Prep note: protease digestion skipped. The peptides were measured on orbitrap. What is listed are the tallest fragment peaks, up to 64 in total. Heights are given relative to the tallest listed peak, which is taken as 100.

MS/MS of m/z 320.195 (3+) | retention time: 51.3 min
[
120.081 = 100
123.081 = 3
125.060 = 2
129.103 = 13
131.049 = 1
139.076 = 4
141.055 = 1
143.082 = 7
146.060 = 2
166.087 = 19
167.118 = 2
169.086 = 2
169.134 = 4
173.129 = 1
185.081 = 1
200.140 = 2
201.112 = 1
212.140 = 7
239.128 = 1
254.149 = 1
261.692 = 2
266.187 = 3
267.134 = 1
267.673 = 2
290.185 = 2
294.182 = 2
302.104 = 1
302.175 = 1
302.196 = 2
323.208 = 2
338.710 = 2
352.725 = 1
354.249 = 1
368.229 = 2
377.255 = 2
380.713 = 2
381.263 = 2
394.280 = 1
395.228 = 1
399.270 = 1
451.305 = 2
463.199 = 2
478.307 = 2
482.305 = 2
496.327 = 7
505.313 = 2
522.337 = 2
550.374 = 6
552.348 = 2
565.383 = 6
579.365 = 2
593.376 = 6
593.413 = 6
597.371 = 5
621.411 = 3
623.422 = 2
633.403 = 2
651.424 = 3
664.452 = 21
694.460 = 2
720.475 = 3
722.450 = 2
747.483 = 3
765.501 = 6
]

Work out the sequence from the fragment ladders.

The 3+ precursor ion, m/z 320.195, has neutral mass 957.563 Da.

Take a proton (1.007) as the start and read the b series from the N-terminus:
b2 143.082: +142.075 = tentatively A + A
b4 399.270: +256.188 = tentatively K + K
b5 496.327: +97.057 = P
b6 593.376: +97.049 = P
Beyond the last b ion, up to the whole peptide (MH+, less water): 347.18 = a gap of unknown composition

Partial sequence: <gap 142.075><gap 256.188>PP<gap 347.18>.

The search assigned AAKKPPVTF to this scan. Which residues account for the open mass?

Gap 142.075 -> AA (142.074)
Gap 256.188 -> KK (256.190)
Gap 347.18 -> VTF (347.185)
Peptide mass: 957.565 Da (calculated).

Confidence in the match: 99%
Annotated peaks: 120.081 Imm-F, 143.082 b2, 166.087 y1, 200.140 b4++, 254.149 b3-NH3, 267.134 y2, 294.182 internal PPV, 323.208 internal KPP, 354.249 internal KKP, 381.263 b4-H2O, 395.228 internal PPVT, 399.270 b4, 451.305 internal KKPP, 496.327 b5, 565.383 a6, 593.376 b6